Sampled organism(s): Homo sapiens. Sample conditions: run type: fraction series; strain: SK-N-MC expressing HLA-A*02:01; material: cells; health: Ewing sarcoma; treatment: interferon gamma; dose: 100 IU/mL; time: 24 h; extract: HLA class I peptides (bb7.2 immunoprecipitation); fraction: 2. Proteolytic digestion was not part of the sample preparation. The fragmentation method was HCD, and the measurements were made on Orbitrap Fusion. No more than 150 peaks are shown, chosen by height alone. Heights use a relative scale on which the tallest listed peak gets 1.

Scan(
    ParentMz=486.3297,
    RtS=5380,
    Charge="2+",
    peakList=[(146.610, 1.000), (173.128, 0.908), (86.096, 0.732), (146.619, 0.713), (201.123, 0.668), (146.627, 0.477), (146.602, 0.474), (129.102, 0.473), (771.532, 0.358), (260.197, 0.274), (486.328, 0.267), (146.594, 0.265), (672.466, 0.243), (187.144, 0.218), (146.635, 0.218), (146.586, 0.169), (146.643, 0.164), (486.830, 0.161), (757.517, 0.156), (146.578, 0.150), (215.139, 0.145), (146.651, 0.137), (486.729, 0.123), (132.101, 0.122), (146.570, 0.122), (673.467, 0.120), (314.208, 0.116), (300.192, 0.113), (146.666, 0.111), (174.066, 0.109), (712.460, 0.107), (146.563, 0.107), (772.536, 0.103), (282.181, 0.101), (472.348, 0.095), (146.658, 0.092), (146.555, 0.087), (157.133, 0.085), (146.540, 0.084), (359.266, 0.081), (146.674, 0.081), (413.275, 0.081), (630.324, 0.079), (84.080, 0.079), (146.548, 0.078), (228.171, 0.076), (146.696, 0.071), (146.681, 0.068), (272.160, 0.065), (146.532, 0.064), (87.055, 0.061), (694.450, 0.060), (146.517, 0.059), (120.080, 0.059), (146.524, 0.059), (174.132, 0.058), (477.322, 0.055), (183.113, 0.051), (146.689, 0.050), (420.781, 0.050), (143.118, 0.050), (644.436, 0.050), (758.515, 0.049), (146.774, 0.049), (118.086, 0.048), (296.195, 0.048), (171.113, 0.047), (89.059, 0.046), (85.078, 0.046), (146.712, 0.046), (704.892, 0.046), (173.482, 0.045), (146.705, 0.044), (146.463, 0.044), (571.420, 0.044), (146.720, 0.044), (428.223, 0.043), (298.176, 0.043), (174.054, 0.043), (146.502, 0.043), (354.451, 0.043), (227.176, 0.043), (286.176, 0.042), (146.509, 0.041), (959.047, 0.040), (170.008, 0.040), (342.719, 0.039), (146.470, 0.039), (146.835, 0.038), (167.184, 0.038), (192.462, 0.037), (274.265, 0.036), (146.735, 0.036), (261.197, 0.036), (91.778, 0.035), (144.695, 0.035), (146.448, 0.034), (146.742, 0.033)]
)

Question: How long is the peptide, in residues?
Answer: Length: 9 residues.

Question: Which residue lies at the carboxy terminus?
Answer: Leucine or isoleucine, written L/I.

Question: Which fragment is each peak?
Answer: {"132.101": "y1", "260.197": "y2", "359.266": "y3", "472.348": "y4", "571.420": "y5", "672.466": "y6", "771.532": "y7", "201.123": "b2", "300.192": "b3", "712.460": "b7", "420.781": "b8++", "183.113": "b2-H2O", "282.181": "b3-H2O", "694.450": "b7-H2O", "173.128": "a2", "477.322": "p-H2O++", "486.328": "p++", "296.195": "int(LVT-H2O)", "314.208": "int(LVT)", "413.275": "int(LVTV)", "84.080": "imm(K-NH3)", "86.096": "imm(L/I)", "261.197": "y2 iso1", "486.830": "p++ iso1", "673.467": "y6 iso1", "772.536": "y7 iso1"}

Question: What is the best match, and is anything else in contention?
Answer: SLVTVLVKL
Probability correct: 0.99